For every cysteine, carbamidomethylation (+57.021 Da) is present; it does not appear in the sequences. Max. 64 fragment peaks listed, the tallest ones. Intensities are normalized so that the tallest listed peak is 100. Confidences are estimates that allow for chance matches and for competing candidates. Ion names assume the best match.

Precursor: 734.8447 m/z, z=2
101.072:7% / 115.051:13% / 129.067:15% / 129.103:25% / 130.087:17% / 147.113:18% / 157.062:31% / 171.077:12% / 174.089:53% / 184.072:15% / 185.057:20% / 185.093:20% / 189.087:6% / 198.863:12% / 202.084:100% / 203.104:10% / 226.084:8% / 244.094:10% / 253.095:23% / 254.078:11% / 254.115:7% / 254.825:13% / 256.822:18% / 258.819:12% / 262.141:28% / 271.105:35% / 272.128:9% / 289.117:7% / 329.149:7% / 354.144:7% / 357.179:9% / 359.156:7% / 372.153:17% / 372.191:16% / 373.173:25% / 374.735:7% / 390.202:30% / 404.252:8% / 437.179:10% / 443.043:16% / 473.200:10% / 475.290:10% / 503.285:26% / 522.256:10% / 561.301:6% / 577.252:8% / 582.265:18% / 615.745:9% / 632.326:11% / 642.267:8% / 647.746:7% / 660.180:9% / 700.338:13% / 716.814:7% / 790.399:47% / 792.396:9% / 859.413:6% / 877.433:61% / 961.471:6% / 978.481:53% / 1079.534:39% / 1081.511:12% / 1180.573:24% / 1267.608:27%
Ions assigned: 147.11 [y1 +K], 262.14 [y2 +D], 390.20 [y3 +Q], 503.29 [y4 +I], 632.33 [y5 +E], 790.40 [y7 +GT], 877.43 [y8 +S], 978.48 [y9 +T], 1079.53 [y10 +T], 1180.57 [y11 +T], 1267.61 [y12 +S], 202.08 [b2 +NS], 289.12 [b3 +S], 129.10 [y1-H2O], 130.09 [y1-NH3], 372.19 [y3-H2O], 373.17 [y3-NH3], 859.41 [y8-H2O], 184.07 [b2-H2O], 185.06 [b2-NH3], 271.11 [b3-H2O], 372.15 [b4-H2O], 473.20 [b5-H2O], 174.09 [a2], 171.08 [int. ST-H2O], 185.09 [int. TT-H2O], 189.09 [int. ST], 203.10 [int. TT], 244.09 [int. QD], 357.18 [int. IQD], 101.07 [Q immonium]
Possible peptides:
* NSSTTTSGTEIQDK (0.99)
Calculated mass: 1467.6689 Da | Precursor error: +4.0 ppm | Intensity explained: 68% | Bonds covered: 11 of 13 | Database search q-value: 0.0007 | Protein match: Membrane insertase (CAALFM_C701600WA, Q5AGX4) | Protein's organism: Candida albicans | Measured neutral mass: 1467.675 Da | Specificity: one end was not made by the enzyme | Order taken from the database: N1-S2, G8-T9

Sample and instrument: Sample: Candida albicans. Proteins were digested with trypsin. These are HCD spectra acquired on LTQ Orbitrap Elite.